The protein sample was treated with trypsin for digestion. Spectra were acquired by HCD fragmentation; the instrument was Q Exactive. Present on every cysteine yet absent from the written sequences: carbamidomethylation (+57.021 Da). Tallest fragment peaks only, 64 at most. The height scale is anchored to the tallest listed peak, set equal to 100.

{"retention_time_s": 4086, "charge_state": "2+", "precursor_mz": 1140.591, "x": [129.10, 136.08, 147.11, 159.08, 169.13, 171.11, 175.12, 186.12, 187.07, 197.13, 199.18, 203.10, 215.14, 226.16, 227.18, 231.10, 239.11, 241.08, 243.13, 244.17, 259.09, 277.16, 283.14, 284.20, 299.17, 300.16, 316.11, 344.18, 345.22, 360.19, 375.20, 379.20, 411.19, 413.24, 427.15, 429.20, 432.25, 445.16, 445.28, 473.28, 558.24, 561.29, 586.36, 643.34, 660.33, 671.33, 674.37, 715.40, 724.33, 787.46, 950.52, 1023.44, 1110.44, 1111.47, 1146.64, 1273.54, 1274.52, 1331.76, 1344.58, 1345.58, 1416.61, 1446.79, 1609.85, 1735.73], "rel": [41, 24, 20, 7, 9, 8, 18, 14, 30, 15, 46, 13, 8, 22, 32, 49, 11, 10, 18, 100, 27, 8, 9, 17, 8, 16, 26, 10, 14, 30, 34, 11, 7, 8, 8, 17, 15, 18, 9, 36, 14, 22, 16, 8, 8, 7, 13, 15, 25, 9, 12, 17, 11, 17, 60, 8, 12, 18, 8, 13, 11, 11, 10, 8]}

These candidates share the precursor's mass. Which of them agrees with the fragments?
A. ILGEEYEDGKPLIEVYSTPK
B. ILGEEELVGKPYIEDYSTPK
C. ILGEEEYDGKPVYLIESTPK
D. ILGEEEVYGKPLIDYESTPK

(C)

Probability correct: 99%
Marked peaks:
244.17 y2
1146.64 y10
199.18 a2
129.10 y1-H2O
473.28 internal-PVYL
227.18 b2
360.19 internal-PVY
316.11 internal-GEE
136.08 imm. Y
226.16 y2-H2O
561.29 y5
147.11 y1
1331.76 y12
445.16 internal-GEEE
429.20 internal-LGEE
284.20 b3
300.16 internal-LGE
586.36 internal-PVYLI
715.40 internal-PVYLIE
432.25 y4
345.22 y3
674.37 y6
950.52 y8
1446.79 y13
1609.85 y14
787.46 y7
413.24 b4
671.33 b6